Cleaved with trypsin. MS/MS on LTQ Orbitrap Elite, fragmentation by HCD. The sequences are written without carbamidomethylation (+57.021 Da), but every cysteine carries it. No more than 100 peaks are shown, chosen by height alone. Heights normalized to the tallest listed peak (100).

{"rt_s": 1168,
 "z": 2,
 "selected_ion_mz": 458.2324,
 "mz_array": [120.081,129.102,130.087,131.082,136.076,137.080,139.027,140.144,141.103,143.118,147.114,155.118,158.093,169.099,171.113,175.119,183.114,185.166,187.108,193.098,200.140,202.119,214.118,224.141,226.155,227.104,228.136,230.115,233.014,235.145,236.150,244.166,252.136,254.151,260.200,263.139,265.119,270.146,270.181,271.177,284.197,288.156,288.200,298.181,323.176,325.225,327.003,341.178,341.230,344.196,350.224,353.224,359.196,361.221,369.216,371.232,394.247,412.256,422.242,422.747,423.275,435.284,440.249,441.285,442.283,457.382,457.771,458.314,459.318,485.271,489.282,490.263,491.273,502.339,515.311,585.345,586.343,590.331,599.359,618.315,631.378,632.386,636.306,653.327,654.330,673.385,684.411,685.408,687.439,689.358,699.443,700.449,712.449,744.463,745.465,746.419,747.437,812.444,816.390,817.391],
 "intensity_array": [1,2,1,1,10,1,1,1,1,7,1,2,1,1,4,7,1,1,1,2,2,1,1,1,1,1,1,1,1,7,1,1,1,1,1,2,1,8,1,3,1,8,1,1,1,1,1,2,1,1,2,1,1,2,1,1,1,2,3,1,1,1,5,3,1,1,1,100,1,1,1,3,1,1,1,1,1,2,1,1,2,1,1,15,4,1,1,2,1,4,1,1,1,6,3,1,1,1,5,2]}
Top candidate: VYYESVR
Probability: 98%
Close rivals: n/a
Modifications: none
Chemical formula: C42H62N10O13
Calculated mass: 914.4498 Da
Mass error: +0.5 ppm
Explained intensity: 21%
Bonds covered: 5 of 6
Annotated peaks:
y1+	175.12
y3+	361.22
y4+	490.26
y5+	653.33
y6+	816.39
b2+	263.14
y1-NH3+	158.09
y3-NH3+	344.20
y5-NH3+	636.31
a2+	235.15
immonium Y	136.08
immonium Y isotope	137.08
a2+ isotope	236.15
y5+ isotope	654.33
y6+ isotope	817.39